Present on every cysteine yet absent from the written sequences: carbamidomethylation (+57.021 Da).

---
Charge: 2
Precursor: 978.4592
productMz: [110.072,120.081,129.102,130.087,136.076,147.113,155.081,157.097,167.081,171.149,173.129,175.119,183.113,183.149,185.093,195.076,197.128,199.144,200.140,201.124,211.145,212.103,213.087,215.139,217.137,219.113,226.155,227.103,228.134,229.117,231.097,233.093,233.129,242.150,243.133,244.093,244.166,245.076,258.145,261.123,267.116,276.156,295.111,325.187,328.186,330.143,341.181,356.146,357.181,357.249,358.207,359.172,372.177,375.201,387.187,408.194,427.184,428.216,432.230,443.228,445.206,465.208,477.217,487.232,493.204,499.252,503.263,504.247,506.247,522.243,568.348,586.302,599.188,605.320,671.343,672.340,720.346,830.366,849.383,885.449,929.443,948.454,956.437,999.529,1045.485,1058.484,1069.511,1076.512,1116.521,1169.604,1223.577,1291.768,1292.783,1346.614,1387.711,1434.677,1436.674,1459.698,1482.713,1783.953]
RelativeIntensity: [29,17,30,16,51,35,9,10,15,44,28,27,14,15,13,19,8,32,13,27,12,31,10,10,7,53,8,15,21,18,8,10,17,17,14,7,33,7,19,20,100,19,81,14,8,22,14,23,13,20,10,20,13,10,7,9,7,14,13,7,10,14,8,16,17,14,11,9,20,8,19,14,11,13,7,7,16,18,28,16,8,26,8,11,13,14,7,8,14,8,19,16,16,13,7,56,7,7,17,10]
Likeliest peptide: YMLNPNFQVEDVTEEK (99%)
Theoretical neutral mass: 1954.8982 Da
Bond coverage: 12 of 15
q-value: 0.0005
Identified fragments:
| m/z | ion |
|---|---|
| 120.081 | immonium F |
| 129.102 | y1-H2O+ |
| 130.087 | y1-NH3+ |
| 136.076 | immonium Y |
| 147.113 | y1+ |
| 258.145 | y2-H2O+ |
| 267.116 | a2+ |
| 276.156 | y2+ |
| 295.111 | b2+ |
| 325.187 | internal LNP |
| 359.172 | internal PNF |
| 375.201 | internal FQV |
| 387.187 | y3-H2O+ |
| 408.194 | b3+ |
| 487.232 | internal PNFQ |
| 504.247 | internal FQVE |
| 506.247 | y4+ |
| 522.243 | b4+ |
| 586.302 | internal PNFQV |
| 605.320 | y5+ |
| 720.346 | y6+ |
| 849.383 | y7+ |
| 948.454 | y8+ |
| 1076.512 | y9+ |
| 1223.577 | y10+ |
| 1434.677 | y12+ |

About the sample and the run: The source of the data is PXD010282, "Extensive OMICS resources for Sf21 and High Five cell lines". Species in the dataset: Spodoptera frugiperda and Trichoplusia ni. Sample conditions: strain: Sf21; material: cells; extract: tryptic peptides, high pH reversed-phase prefractionated; method: MaxQuant Andromeda peak list, HCD FTMS. Digestion protease: trypsin. The software merged each recognised isotope cluster into one peak at charge 1.